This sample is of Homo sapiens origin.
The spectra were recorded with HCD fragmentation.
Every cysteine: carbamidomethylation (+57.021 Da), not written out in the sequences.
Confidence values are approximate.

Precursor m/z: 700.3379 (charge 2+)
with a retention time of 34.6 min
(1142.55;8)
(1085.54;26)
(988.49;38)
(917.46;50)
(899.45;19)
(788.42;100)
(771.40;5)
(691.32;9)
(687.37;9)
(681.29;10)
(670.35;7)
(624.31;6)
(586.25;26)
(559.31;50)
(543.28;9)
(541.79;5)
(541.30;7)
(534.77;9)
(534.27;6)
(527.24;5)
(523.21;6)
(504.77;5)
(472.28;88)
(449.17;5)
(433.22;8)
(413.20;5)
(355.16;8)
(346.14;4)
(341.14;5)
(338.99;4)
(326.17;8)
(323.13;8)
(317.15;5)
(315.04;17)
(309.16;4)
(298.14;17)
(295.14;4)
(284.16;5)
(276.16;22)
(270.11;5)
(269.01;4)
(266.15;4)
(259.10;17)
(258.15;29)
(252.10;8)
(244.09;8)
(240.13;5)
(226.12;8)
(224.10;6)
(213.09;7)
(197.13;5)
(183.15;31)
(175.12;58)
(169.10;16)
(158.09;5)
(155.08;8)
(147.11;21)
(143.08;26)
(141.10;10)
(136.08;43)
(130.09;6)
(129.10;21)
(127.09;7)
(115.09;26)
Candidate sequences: {"AADGPAETQSPVEK": "99%"}
Intensity explained: 67%
Backbone bonds with an ion: 10 of 13
Fragment ions: y1 at 147.11; y2 at 276.16; y4 at 472.28; y5 at 559.31; y6 at 687.37; y7 at 788.42; y8 at 917.46; y9 at 988.49; y10 at 1085.54; y10^2 at 543.28; b2 at 143.08; y1-H2O at 129.10; y1-NH3 at 130.09; y2-H2O at 258.15; y5-H2O at 541.30; y6-NH3 at 670.35; y8-H2O at 899.45; y10-H2O^2 at 534.27; a2 at 115.09; GP-CO internal at 127.09; PA-CO internal at 141.10; GP internal at 155.08; PA internal at 169.10; PV internal at 197.13; GPA internal at 226.12; ADG internal at 244.09; SPV-H2O internal at 266.15; DGP internal at 270.11; SPV internal at 284.16; PAE internal at 298.14; TQS internal at 317.15; PVE internal at 326.17; ADGP internal at 341.14; GPAE internal at 355.16; PAETQ internal at 527.24